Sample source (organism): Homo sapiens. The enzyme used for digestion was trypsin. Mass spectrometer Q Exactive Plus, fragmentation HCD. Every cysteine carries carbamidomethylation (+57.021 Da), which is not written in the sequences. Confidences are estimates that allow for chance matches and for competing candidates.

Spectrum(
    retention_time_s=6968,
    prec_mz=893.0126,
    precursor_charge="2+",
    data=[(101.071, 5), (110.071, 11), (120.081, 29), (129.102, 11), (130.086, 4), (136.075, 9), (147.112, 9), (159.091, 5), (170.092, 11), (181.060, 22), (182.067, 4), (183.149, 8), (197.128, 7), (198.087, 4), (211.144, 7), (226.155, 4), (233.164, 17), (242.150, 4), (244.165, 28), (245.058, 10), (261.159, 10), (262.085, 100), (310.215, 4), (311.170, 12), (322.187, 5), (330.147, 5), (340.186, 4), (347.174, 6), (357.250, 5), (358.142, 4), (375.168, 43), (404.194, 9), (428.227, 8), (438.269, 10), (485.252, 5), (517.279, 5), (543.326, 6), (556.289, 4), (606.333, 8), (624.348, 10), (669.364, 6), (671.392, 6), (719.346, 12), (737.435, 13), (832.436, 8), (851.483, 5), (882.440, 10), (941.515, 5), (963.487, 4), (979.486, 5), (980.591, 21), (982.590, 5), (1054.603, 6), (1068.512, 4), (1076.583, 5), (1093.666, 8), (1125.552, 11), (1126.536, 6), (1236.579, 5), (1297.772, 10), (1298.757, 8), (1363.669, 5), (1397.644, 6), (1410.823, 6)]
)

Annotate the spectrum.
101.071 = imm. Q, 120.081 = imm. F, 129.102 = y(1)-H2O, 130.086 = y(1)-NH3, 147.112 = y(1), 159.091 = imm. W, 183.149 = internal LP-CO, 197.128 = internal PV, 198.087 = b(2)-CH4SO, 211.144 = internal LP, 226.155 = y(2)-H2O, 233.164 = internal FL-CO, 242.150 = internal LQ, 244.165 = y(2), 245.058 = b(2)-NH3, 261.159 = internal FL, 262.085 = b(2), 310.215 = internal LPV, 311.170 = b(3)-CH4SO, 347.174 = a(3), 357.250 = y(3), 358.142 = b(3)-NH3, 375.168 = b(3), 428.227 = internal LQW, 438.269 = internal PVLQ, 543.326 = y(4), 624.348 = internal PVLQW, 671.392 = y(5), 737.435 = internal PVLQWL, 980.591 = y(8), 1093.666 = y(9), 1297.772 = y(11)

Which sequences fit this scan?
1. NM(+15.99)ILGFLPVLQWLPK (prob. 99%)

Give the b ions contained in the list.
b2 and b3.